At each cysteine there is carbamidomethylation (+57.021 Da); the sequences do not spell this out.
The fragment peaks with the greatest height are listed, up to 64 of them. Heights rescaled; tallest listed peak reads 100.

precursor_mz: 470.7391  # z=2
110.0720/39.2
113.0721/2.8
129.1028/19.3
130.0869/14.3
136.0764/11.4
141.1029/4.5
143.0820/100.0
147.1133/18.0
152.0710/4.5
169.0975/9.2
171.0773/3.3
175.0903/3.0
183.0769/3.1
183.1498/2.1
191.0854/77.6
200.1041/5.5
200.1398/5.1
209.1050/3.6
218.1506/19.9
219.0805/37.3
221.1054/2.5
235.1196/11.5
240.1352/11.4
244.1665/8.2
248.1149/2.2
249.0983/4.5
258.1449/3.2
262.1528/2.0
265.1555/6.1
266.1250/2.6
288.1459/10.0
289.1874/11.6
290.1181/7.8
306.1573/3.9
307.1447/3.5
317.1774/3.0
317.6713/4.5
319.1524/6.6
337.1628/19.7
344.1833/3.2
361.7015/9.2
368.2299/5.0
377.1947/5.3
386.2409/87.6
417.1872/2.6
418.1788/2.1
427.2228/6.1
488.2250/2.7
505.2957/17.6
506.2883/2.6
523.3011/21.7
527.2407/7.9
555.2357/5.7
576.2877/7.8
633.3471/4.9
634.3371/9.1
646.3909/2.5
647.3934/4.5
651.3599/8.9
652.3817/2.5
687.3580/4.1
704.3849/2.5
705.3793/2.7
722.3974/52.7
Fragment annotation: Imm-H 110.0720; y1-H2O 129.1028; y1-NH3 130.0869; int. PA-CO 141.1029; int. AA 143.0820; y1 147.1133; int. PA 169.0975; a2 191.0854; int. AQ 200.1041; y2-H2O 200.1398; y2 218.1506; b2 219.0805; int. HP 235.1196; int. PAA 240.1352; y5++ 262.1528; int. QH 266.1250; y3 289.1874; b3 290.1181; int. HPA 306.1573; y6-NH3++ 317.6713; int. AQH 337.1628; y7++ 361.7015; y4-H2O 368.2299; int. HPAA 377.1947; y4 386.2409; b4 418.1788; y8++ 427.2228; y5 523.3011; a5 527.2407; b5 555.2357; y6-NH3 634.3371; y6 651.3599; y7 722.3974
Best candidate: SMAQHPAAK
Posterior probability: 99%
Modified residues: none
Monoisotopic mass: 939.4596 Da
Mass error: +4.3 ppm
Bond coverage: 8 of 8
Protein match: Phosphoenolpyruvate carboxykinase, cytosolic [GTP] (PCK1, P35558)
Location: 499-507
Measured neutral mass: 939.464 Da
Specificity: one end was not made by the enzyme

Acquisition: The sample analysed here came from Homo sapiens. Proteins were digested with trypsin. The fragmentation method was HCD, and the measurements were made on Q Exactive.